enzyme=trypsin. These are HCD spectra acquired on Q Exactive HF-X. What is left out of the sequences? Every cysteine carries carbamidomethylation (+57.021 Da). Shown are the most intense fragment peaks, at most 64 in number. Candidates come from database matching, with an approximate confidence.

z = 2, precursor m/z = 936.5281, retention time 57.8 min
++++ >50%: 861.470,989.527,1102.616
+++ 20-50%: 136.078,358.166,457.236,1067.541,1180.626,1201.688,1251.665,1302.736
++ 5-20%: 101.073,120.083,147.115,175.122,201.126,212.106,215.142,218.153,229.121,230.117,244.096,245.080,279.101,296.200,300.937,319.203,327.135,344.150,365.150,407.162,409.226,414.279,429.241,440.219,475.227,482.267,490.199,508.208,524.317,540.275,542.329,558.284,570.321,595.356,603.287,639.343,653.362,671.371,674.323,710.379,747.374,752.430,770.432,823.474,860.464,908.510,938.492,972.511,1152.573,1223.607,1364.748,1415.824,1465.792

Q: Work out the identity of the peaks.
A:
ion	m/z
y1 +R	175.122
y3 +YA	409.226
y7	861.470
y8 +Q	989.527
y9 +L	1102.616
y10 +V	1201.688
y11 +T	1302.736
y12 +L	1415.824
b2 +LD	229.121
b3 +E	358.166
b4 +V	457.236
b5 +L	570.321
b6 +T	671.371
y8-NH3	972.511
b6-H2O	653.362
b7-H2O	752.430
a2	201.126
a4	429.241
a5	542.329
internal LT	215.142
internal DE	245.080
internal DEV	344.150
immonium Q	101.073
immonium Y	136.078

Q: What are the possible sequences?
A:
1. LDEVLTVLQPQNIYAR (confidence 0.99)

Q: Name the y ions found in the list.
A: y1, y3, y7, y8, y9, y10, y11 and y12.

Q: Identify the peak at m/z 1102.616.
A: m/z: 1102.616 | Ion: y9 | Description: the last 9 residues (LQPQNIYAR), charge 1+

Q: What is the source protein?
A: Single-stranded-DNA-specific exonuclease RecJ (recJ, A0A291KE20, Brochothrix thermosphacta), residues 640 to 655.

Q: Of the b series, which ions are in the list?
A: b2, b3, b4, b5 and b6.